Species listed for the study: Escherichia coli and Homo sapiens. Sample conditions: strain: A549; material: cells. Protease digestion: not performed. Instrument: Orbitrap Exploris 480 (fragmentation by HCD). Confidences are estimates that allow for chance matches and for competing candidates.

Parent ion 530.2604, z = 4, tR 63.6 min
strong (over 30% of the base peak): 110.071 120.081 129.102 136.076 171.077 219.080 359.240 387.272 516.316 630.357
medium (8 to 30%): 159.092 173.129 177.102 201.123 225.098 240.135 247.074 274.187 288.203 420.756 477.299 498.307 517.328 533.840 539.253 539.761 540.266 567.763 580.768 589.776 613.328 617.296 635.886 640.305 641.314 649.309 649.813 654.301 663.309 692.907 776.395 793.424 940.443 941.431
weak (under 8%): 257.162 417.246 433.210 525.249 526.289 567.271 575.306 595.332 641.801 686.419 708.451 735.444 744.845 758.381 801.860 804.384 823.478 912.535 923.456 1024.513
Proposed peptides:
  DMEKIWHHTFYNELRV	99%
PTMs: none; Molecular formula: C97H140N26O26S; Theoretical neutral mass: 2117.0153 Da; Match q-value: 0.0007
Peaks accounted for:
mz,ion
110.07,imm H
120.08,imm F
136.08,imm Y
159.09,imm W
219.08,a2
247.07,b2
257.16,y2-NH3
274.19,y2
387.27,y3
498.31,y4-H2O
516.32,y4
539.25,b8^2
580.77,b9-H2O^2
589.78,b9^2
613.33,y5-NH3
617.30,b5
630.36,y5
649.81,y10-NH3^2
654.30,b10-H2O^2
663.31,b10^2
744.85,b11^2
776.40,y6-NH3
793.42,y6
801.86,b12^2
923.46,y7-NH3
940.44,b7
1024.51,y8-NH3